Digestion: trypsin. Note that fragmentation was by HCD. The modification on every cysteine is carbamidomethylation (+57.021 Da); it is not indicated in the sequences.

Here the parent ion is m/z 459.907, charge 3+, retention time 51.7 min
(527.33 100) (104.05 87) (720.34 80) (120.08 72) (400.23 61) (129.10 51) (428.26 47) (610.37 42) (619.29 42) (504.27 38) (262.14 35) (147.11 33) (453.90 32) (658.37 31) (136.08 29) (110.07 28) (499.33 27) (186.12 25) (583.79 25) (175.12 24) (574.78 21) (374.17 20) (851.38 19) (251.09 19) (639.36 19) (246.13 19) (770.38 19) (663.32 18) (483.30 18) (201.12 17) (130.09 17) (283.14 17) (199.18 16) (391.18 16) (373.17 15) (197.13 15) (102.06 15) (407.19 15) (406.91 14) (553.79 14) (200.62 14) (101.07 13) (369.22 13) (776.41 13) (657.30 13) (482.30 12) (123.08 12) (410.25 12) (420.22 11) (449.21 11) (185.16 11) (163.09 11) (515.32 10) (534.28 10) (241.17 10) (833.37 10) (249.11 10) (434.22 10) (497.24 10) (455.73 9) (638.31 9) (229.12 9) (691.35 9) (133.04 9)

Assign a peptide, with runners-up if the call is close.
1. GRLTVMTDLEDK	99%

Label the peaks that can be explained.
y1: 147.11
y2: 262.14
y3: 391.18
y4: 504.27
y5: 619.29
y6: 720.34
y7: 851.38
b4: 428.26
b5: 527.33
b6: 658.37
y1-H2O: 129.10
y1-NH3: 130.09
y3-H2O: 373.17
y7-H2O: 833.37
b4-H2O: 410.25
a5: 499.33
p-H2O^3: 453.90
internal TV: 201.12
internal DL: 229.12
E immonium: 102.06
M immonium: 104.05

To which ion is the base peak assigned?
The ion at m/z 527.33 is b5, corresponding to the first 5 residues (GRLTV), charge 1+.